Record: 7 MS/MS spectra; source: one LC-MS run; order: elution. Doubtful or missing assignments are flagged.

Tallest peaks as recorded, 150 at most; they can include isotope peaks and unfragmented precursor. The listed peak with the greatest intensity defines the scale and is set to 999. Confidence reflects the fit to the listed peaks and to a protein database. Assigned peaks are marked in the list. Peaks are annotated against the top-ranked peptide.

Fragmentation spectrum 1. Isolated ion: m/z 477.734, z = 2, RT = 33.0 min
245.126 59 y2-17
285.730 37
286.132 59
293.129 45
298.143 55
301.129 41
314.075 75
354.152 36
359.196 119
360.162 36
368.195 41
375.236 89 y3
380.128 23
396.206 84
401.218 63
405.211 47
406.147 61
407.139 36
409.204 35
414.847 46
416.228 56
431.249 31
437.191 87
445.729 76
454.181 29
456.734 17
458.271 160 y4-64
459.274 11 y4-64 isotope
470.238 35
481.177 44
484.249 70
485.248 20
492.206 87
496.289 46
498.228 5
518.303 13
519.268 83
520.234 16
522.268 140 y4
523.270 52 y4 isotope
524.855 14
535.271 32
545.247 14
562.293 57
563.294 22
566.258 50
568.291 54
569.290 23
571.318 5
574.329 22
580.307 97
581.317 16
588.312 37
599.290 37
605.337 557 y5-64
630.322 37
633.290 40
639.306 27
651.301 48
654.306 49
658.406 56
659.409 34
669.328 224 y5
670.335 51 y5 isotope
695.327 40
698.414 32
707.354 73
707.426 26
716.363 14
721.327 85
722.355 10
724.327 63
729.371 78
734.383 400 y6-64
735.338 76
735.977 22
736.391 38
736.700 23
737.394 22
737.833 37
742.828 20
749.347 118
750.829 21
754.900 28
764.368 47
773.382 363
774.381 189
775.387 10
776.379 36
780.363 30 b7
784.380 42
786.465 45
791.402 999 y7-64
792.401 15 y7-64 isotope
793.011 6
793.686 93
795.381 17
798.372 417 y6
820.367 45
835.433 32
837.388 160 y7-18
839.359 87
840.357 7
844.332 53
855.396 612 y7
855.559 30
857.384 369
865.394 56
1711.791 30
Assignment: VGEFM(ox)LSR
Posterior probability: 95%
Other candidates: -
Molecular formula: C41H67N11O13S

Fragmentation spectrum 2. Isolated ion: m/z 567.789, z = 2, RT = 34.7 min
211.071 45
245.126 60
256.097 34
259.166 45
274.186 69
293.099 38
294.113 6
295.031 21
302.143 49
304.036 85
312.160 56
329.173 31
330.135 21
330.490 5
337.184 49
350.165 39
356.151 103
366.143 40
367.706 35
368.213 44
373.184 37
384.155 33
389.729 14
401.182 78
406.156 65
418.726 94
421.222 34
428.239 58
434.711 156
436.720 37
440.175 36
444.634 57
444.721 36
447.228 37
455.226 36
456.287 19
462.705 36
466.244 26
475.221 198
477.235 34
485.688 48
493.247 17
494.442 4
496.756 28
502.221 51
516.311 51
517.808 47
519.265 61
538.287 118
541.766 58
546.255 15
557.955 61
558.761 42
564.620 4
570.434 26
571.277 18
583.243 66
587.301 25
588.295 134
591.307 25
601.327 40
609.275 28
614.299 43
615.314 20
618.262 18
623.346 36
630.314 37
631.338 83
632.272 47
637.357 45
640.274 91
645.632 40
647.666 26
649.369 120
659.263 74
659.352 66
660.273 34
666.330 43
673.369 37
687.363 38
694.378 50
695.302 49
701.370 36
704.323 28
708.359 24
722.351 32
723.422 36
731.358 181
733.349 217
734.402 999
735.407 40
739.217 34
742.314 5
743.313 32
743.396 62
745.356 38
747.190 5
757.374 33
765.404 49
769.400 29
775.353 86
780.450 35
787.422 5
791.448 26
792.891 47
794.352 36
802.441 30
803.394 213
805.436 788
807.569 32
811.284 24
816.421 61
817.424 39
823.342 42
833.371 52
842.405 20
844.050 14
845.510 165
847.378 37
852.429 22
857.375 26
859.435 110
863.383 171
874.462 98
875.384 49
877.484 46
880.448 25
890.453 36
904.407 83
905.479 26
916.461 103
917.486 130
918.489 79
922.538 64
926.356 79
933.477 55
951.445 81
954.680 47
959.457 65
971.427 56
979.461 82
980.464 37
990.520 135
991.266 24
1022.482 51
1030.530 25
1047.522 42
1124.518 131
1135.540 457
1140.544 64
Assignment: none found

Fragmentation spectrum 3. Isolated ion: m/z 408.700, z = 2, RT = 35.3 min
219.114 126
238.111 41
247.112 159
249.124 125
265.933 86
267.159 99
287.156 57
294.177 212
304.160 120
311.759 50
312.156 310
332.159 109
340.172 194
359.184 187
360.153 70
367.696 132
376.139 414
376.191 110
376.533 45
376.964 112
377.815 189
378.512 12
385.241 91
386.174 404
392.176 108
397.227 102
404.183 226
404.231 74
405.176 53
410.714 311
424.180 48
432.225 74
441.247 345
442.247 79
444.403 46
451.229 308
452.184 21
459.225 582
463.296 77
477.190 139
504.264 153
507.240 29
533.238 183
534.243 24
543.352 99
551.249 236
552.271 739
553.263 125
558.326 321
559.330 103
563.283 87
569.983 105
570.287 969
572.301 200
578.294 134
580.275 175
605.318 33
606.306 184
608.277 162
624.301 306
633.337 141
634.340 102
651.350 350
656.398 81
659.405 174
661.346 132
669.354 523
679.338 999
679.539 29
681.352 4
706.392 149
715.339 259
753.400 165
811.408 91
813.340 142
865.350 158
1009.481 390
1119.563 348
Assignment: no confident match

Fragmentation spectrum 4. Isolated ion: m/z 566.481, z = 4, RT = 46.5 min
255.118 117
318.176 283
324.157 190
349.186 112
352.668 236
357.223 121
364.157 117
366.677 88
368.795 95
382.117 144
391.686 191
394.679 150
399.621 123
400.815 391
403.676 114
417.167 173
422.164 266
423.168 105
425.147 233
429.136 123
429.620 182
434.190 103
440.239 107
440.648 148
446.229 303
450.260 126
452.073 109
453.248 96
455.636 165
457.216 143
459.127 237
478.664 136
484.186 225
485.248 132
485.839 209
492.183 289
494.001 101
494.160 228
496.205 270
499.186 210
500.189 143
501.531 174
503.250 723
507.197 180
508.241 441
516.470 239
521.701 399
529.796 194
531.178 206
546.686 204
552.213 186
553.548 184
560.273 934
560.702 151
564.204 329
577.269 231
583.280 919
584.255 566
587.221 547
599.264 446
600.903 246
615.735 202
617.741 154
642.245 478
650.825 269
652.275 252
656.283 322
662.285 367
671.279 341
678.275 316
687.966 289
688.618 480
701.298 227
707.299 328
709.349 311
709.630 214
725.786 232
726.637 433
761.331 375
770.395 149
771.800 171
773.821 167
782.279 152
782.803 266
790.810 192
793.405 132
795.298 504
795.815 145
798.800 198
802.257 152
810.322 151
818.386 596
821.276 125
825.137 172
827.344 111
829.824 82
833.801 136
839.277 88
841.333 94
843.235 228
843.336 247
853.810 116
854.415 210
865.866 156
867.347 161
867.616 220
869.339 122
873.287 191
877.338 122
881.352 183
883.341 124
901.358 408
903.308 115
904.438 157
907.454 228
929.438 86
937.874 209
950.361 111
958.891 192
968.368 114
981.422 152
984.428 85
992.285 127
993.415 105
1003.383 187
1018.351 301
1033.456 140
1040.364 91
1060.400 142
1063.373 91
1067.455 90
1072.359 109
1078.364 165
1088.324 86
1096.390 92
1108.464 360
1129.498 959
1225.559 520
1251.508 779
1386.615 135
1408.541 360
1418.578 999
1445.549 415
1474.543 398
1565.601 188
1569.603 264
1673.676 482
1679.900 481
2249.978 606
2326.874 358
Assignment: no confident match

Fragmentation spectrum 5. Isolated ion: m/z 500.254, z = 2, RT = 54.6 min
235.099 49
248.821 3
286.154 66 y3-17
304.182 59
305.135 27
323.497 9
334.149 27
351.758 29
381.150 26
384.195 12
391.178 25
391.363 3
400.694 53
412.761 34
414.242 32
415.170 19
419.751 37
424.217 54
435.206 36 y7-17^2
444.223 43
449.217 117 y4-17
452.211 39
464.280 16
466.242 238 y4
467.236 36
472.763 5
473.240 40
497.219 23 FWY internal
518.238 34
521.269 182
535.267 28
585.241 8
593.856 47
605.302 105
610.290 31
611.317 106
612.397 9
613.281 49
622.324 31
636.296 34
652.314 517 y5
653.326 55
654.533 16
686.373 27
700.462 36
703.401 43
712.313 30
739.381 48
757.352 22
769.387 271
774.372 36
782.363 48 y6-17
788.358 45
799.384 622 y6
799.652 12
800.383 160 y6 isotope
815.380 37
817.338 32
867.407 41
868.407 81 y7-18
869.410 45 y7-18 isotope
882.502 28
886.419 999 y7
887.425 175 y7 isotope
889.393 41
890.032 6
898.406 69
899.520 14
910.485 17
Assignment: ISFWYGAR
Posterior probability: 85%
Other candidates: -
Molecular formula: C49H66N12O11

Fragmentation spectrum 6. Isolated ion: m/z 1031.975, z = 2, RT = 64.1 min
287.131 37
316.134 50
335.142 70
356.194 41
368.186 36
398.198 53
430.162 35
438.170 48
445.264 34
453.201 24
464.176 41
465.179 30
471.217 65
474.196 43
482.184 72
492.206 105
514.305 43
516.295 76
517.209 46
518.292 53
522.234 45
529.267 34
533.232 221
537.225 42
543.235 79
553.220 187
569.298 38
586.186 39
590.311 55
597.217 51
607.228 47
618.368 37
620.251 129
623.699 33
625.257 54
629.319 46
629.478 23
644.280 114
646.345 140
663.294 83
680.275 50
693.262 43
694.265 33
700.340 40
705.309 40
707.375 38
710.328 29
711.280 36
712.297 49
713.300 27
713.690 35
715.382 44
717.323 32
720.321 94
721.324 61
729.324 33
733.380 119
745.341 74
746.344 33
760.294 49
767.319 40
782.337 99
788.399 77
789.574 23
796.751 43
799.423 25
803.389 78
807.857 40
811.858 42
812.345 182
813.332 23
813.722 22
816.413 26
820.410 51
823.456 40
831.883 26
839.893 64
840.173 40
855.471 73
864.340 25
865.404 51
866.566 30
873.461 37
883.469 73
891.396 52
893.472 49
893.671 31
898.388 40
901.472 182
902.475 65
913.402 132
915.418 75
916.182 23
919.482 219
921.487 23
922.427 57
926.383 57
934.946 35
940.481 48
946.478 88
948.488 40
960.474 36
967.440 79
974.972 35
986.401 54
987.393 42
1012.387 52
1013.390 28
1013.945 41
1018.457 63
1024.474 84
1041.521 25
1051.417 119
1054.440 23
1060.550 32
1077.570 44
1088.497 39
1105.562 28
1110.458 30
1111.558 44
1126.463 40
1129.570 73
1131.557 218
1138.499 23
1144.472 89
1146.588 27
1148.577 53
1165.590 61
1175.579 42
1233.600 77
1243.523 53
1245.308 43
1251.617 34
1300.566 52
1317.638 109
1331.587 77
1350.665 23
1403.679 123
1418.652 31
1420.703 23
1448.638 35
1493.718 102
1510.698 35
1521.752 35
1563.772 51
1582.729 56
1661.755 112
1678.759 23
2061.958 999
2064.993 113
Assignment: no reliable match

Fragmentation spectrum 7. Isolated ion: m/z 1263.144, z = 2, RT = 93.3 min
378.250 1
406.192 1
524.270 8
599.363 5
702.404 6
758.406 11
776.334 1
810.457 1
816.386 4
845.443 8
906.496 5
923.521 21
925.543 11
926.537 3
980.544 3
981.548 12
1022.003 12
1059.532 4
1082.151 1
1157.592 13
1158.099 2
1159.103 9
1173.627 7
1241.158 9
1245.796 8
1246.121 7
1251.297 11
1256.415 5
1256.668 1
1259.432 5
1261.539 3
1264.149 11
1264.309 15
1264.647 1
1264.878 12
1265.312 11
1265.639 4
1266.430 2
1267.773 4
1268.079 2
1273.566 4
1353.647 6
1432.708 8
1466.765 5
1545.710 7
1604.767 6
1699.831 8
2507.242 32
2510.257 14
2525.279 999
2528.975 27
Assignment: unknown

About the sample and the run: Enzymatic digestion was performed using trypsin. Spectra were acquired on timsTOF Pro.